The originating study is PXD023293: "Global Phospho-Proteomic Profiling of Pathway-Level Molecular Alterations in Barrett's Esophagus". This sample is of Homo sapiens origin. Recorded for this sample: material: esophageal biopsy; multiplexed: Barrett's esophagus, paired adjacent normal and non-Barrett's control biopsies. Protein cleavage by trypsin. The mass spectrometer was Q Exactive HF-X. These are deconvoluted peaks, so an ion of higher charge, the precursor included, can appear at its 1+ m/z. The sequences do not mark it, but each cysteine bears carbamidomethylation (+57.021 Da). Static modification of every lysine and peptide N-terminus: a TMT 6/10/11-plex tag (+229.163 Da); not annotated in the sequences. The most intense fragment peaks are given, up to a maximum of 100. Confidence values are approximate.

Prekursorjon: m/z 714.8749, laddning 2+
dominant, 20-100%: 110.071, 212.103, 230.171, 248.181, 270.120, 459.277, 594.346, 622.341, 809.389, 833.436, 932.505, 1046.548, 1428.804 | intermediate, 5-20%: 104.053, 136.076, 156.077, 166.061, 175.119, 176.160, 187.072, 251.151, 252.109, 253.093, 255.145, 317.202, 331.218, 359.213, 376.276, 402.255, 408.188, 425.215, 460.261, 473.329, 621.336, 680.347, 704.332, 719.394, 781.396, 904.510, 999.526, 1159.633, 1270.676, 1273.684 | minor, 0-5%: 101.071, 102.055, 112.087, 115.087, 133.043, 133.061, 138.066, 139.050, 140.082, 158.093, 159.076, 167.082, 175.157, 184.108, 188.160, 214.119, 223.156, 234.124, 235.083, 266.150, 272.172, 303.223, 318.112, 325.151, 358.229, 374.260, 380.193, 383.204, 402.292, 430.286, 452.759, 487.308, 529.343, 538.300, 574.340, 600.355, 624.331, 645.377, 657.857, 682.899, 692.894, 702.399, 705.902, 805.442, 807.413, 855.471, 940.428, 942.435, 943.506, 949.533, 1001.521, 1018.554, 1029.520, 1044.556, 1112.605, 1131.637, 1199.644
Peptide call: TAGYPNVNIHN, 99%
PTMs: only the fixed ones
Chemical formula: C60[13C]4H98N17[15N]O19
Bond coverage: 10 of 10
Protein: Spectrin beta chain, non-erythrocytic 1 (SPTBN1, Q01082)
Protein's organism: Homo sapiens
Precursor neutral mass: 1427.735 Da
Termini: one end was not made by the enzyme
Order taken from the database: none
Explained peaks: 133.061 [y1+] | 270.120 [y2+] | 383.204 [y3+] | 807.413 [y7+] | 331.218 [b1+] | 402.255 [b2+] | 459.277 [b3+] | 622.341 [b4+] | 719.394 [b5+] | 833.436 [b6+] | 932.505 [b7+] | 1046.548 [b8+] | 1159.633 [b9+] | 252.109 [y2-H2O+] | 253.093 [y2-NH3+] | 1029.520 [b8-NH3+] | 303.223 [a1+] | 374.260 [a2+] | 594.346 [a4+] | 805.442 [a6+] | 904.510 [a7+] | 1018.554 [a8+] | 1131.637 [a9+] | 184.108 [int(PN-CO)] | 212.103 [int(PN)] | 214.119 [int(NV)] | 223.156 [int(IH-CO)] | 251.151 [int(IH)] | 425.215 [int(PNVN)] | 538.300 [int(PNVNI)] | 110.071 [immonium H] | 136.076 [immonium Y] | 230.171 [cleaved tag]